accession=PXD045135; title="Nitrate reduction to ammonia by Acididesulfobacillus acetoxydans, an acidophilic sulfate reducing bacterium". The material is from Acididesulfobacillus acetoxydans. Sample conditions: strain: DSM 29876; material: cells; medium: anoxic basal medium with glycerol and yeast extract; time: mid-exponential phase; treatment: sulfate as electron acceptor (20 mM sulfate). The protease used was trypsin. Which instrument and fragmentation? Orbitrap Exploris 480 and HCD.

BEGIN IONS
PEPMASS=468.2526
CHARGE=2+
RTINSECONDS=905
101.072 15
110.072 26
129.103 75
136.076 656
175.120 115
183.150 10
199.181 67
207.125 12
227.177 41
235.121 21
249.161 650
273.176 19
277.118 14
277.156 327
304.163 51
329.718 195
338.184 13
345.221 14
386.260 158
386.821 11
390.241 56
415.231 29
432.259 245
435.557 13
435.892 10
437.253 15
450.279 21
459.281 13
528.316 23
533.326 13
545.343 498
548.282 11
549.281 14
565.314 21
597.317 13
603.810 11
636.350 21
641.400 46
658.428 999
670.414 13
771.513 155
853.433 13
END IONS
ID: EGLAQVYR (99%)
PTMs: none
Monoisotopic mass: 934.4872 Da
Share of listed intensity explained: 18%
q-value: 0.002
Source protein: Nuclease SbcCD subunit D (sbcD, A0A8S0WEC3)
Residues: 308-315
Residues the ladder does not order: E1-L3
Annotated peaks: 136.076 is imm(Y) | 175.120 is y1 | 636.350 is y5 | 565.314 is y4 | 437.253 is y3 | 101.072 is imm(Q) | 338.184 is y2 | 548.282 is y4-NH3